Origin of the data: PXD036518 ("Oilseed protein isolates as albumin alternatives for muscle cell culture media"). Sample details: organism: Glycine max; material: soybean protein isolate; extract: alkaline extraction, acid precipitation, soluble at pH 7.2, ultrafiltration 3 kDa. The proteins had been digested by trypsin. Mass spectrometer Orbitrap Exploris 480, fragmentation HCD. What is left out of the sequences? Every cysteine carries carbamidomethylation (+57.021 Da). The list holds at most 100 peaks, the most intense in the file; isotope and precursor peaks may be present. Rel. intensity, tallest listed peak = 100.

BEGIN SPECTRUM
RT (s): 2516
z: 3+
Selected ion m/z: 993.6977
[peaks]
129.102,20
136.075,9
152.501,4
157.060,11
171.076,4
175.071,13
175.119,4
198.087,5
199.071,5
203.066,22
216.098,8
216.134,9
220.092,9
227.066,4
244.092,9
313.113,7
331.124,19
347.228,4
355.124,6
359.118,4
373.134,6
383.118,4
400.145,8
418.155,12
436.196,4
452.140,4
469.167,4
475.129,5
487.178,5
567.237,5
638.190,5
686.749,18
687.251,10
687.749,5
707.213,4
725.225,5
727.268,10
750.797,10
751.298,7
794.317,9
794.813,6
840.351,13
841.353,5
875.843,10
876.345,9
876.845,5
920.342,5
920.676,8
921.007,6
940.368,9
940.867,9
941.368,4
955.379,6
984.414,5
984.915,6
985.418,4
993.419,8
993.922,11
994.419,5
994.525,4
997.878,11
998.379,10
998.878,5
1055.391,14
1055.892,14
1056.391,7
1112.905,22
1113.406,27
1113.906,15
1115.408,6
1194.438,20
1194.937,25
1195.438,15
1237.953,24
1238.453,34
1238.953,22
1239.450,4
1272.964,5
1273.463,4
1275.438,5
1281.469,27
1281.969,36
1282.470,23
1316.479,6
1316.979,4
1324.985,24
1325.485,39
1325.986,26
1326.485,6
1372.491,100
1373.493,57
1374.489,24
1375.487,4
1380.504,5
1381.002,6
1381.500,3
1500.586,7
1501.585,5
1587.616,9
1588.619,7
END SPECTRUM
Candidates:
* SDQSSSYDDDEYSKPCCDLCMCTR | very strong
Modified residues: only the fixed ones; Elemental formula: C115H175N33O50S5; Calculated monoisotopic mass: 2978.0769 Da; Error: -1.9 ppm; Bond coverage: 21 of 23; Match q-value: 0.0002; Observed mass: 2978.071 Da; Residues the ladder does not order: S1-D2, C22-T23
Ions assigned: imm Y 136.08, a2+ 175.07, y1+ 175.12, internal QS-H2O 198.09, b2+ 203.07, internal QS 216.10, internal SK 216.13, internal DQ 244.09, b3-H2O+ 313.11, b3+ 331.12, b4-H2O+ 400.15, b4+ 418.16, y3+ 436.20, internal DDDE 475.13, b5-H2O+ 487.18, y4+ 567.24, y10++ 686.75, y10++ isotope 687.25, y10++ 2nd isotope 687.75, y5+ 727.27, y11++ 750.80, y11++ isotope 751.30, y12++ 794.32, y12++ isotope 794.81, y6+ 840.35, y6+ isotope 841.35, y13++ 875.84, y13++ isotope 876.35, y13++ 2nd isotope 876.85, y14++ 940.37, y14++ isotope 940.87, y14++ 2nd isotope 941.37, y7+ 955.38, y15++ 997.88, y15++ isotope 998.38, y15++ 2nd isotope 998.88, y16++ 1055.39, y16++ isotope 1055.89, y16++ 2nd isotope 1056.39, y17++ 1112.91, y17++ isotope 1113.41, y17++ 2nd isotope 1113.91, y8+ 1115.41, y18++ 1194.44, y18++ isotope 1194.94, y18++ 2nd isotope 1195.44, y19++ 1237.95, y19++ isotope 1238.45, y19++ 2nd isotope 1238.95, y19++ 3rd isotope 1239.45, y20-NH3++ 1272.96, y20-NH3++ isotope 1273.46, y9+ 1275.44, y20++ 1281.47, y20++ isotope 1281.97, y20++ 2nd isotope 1282.47, y21-NH3++ 1316.48, y21-NH3++ isotope 1316.98, y21++ 1324.99, y21++ isotope 1325.49, y21++ 2nd isotope 1325.99, y21++ 3rd isotope 1326.49, y10+ 1372.49, y10+ isotope 1373.49, y10+ 2nd isotope 1374.49, y10+ 3rd isotope 1375.49, y22-NH3++ 1380.50, y22-NH3++ isotope 1381.00, y22-NH3++ 2nd isotope 1381.50, y11+ 1500.59, y11+ isotope 1501.59, y12+ 1587.62, y12+ isotope 1588.62